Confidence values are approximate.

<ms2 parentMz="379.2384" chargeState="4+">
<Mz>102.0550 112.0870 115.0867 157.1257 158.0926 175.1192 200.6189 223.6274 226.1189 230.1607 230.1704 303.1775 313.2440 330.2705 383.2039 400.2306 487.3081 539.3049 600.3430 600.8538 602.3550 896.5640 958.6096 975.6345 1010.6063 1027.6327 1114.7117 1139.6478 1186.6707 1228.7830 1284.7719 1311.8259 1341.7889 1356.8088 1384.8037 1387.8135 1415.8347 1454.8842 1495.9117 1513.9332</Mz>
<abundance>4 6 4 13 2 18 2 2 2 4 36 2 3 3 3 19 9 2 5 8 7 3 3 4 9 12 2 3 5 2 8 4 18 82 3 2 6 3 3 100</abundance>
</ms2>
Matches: {"(+229.16)-KENK(+229.16)RPQR": 0.80, "K(+229.16)ENK(+229.16)RPQR": 0.15}
These differ only in where the modification sits.
Measured neutral mass: 1512.924 Da
Fragment annotation for the first candidate: 1513.9332 p, 230.1704 intact tag, 400.2306 y3, 175.1192 y1, 1027.6327 y6, 487.3081 b2, 1010.6063 y6-NH3, 112.0870 immonium R-NH3, 102.0550 immonium E, 330.2705 a1, 896.5640 y5-NH3, 1139.6478 y7-NH3, 383.2039 y3-NH3, 958.6096 b4, 539.3049 y4-NH3, 1114.7117 b5, 158.0926 y1-NH3, 303.1775 y2, 200.6189 y3++

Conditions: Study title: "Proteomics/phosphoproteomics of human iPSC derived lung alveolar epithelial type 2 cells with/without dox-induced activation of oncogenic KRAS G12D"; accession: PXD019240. The sample analysed here came from Homo sapiens. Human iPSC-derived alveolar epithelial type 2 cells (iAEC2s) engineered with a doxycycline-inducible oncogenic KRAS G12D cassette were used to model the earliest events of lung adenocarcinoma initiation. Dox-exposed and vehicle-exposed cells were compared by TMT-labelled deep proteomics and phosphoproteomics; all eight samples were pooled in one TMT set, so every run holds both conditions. Recorded for this sample: strain: iPSC line with NKX2-1 GFP and SFTPC tdTomato reporters; material: iPSC-derived alveolar epithelial type 2 cells; genotype: doxycycline-inducible KRAS G12D in AAVS1; extract: phosphopeptide enrichment; tmt mix: doxycycline vs vehicle. Proteins were cut into peptides with trypsin. Instrument: Q Exactive HF-X. Processing: isotope clusters collapsed and converted to charge 1; other peaks left as measured.